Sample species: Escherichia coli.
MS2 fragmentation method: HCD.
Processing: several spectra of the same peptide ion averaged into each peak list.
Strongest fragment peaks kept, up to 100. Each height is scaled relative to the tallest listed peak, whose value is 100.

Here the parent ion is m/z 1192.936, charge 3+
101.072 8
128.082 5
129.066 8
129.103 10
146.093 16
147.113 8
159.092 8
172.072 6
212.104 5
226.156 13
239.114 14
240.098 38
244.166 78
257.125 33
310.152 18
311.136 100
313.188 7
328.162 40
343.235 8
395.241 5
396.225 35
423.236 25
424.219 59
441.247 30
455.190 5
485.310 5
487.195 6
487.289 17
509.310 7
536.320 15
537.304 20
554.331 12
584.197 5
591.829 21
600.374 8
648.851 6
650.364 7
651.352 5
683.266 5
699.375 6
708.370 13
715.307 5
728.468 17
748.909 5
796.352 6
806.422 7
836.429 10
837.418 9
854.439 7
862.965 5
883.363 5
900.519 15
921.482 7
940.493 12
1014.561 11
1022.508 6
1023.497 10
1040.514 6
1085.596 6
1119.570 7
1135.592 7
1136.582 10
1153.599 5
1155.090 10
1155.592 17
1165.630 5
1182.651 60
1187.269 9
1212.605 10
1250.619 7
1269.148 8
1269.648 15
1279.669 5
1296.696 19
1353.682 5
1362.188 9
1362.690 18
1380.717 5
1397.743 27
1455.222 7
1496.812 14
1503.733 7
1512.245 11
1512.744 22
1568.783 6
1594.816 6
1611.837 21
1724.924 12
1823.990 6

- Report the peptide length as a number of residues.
  34 residues long.

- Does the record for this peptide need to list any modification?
  No modification to report.

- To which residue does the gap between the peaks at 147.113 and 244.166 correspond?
  Subtraction gives 97.053, which matches the residue mass of proline (P) (97.053).

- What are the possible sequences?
  QQALINGEWLDANNGEVIDVTNPANGDKLGSVPK - 99%

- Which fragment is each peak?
  a(1) 101.072, y(1)-H2O 129.103, y(1) 147.113, Imm-W 159.092, NG internal 172.072, NP internal 212.104, y(2)-H2O 226.156, b(2)-H2O 239.114, b(2)-NH3 240.098, y(2) 244.166, b(2) 257.125, b(3)-H2O 310.152, b(3)-NH3 311.136, QAL internal 313.188, b(3) 328.162, y(3) 343.235, b(4)-H2O 423.236, b(4)-NH3 424.219, b(4) 441.247, PANGD internal 455.190, NGEW internal 487.195, y(5) 487.289, b(5)-H2O 536.320, b(5)-NH3 537.304, b(5) 554.331, y(12)(2+) 591.829, y(6) 600.374, y(13)(2+) 648.851, b(6)-H2O 650.364, b(6)-NH3 651.352, y(14)(2+) 699.375, b(7)-NH3 708.370, y(7) 728.468, y(15)(2+) 748.909, y(16)(2+) 806.422, b(8)-H2O 836.429, b(8)-NH3 837.418, b(8) 854.439, y(17)(2+) 862.965, y(9) 900.519, y(10) 1014.561, b(9)-H2O 1022.508, b(9)-NH3 1023.497, b(9) 1040.514, y(11) 1085.596, y(22)(2+) 1119.570, b(10)-H2O 1135.592, b(10)-NH3 1136.582, b(10) 1153.599, y(23)(2+) 1155.090, y(23)(2+) 13C 1155.592, y(12)-NH3 1165.630, y(12) 1182.651, parent-NH3(3+) 1187.269, y(24)(2+) 1212.605, b(11)-H2O 1250.619, y(25)(2+) 1269.148, y(25)(2+) 13C 1269.648, y(13)-NH3 1279.669, y(13) 1296.696, y(26)-NH3(2+) 1353.682, y(26)(2+) 1362.188, y(26)(2+) 13C 1362.690, y(14)-NH3 1380.717, y(14) 1397.743, y(28)(2+) 1455.222, y(15) 1496.812, y(29)-NH3(2+) 1503.733, y(29)(2+) 1512.245, y(29)(2+) 13C 1512.744, y(30)(2+) 1568.783, y(16)-NH3 1594.816, y(16) 1611.837, y(17) 1724.924, y(18) 1823.990